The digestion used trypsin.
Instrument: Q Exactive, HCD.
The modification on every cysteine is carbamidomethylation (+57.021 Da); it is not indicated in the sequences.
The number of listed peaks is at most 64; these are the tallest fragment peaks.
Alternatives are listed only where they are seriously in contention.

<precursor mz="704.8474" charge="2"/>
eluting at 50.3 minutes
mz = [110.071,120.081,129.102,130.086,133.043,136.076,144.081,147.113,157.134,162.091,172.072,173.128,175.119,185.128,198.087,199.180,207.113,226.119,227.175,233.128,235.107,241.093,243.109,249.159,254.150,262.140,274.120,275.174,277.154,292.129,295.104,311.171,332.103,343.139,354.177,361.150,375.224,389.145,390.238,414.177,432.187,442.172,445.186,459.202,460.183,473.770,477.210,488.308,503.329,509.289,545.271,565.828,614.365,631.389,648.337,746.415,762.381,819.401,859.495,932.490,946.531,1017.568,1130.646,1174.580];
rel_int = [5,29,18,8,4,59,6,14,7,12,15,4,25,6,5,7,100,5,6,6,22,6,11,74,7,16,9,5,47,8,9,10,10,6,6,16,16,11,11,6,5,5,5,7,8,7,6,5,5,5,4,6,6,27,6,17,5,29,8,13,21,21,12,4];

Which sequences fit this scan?
SFGNALGNCILDK (0.99)

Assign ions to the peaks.
| m/z | ion |
|---|---|
| 120.081 | immonium F |
| 129.102 | y1-H2O |
| 130.086 | y1-NH3 |
| 133.043 | immonium C(cam) |
| 147.113 | y1 |
| 207.113 | a2 |
| 235.107 | b2 |
| 243.109 | int GNA |
| 262.140 | y2 |
| 274.120 | b3-H2O |
| 292.129 | b3 |
| 332.103 | int GNC |
| 375.224 | y3 |
| 389.145 | b4-NH3 |
| 445.186 | int LGNC |
| 459.202 | b5-H2O |
| 460.183 | b5-NH3 |
| 477.210 | b5 |
| 488.308 | y4 |
| 648.337 | y5 |
| 762.381 | y6 |
| 819.401 | y7 |
| 932.490 | y8 |
| 1174.580 | y11 |

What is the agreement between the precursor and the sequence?
Calculated m/z: 704.8481; error: -1.0 ppm.

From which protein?
DNA repair protein RAD52 homolog (RAD52, P43351), residues 157 to 169.